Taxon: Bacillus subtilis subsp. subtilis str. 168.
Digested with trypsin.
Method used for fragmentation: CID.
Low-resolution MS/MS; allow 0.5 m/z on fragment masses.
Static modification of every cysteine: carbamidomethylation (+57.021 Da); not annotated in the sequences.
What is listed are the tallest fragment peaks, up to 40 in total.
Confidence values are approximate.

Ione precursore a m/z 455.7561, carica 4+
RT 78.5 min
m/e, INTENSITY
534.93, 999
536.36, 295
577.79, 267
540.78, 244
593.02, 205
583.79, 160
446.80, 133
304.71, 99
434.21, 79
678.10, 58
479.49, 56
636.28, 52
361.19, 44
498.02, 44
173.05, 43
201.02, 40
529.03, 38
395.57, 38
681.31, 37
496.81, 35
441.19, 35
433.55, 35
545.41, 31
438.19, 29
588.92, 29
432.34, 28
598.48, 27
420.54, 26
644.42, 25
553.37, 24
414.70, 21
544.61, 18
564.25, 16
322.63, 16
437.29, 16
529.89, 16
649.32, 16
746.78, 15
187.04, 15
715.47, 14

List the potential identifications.
  AEQHGIINELAVLERK (high)

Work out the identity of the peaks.
545.41 = y4 | 644.42 = y5 | 479.49 = y8++ | 536.36 = y9++ | 593.02 = y10++ | 678.10 = y12++ | 540.78 = y14+++ | 201.02 = b2 | 636.28 = b6 | 496.81 = b9++ | 553.37 = b10++ | 588.92 = b11++ | 534.93 = y14-H2O+++ | 577.79 = y15-H2O+++ | 173.05 = a2 | 583.79 = y15+++ or y10-H2O++

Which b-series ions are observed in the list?
b2, b6, b9, b10 and b11.

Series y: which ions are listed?
y4, y5, y8, y9, y10, y12 and y14.

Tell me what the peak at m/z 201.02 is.
mz=201.02; ion=b2; description=the first 2 residues (AE), charge 1+

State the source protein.
Uncharacterized protein YfhH (yfhH, O31576), residues 27 to 42.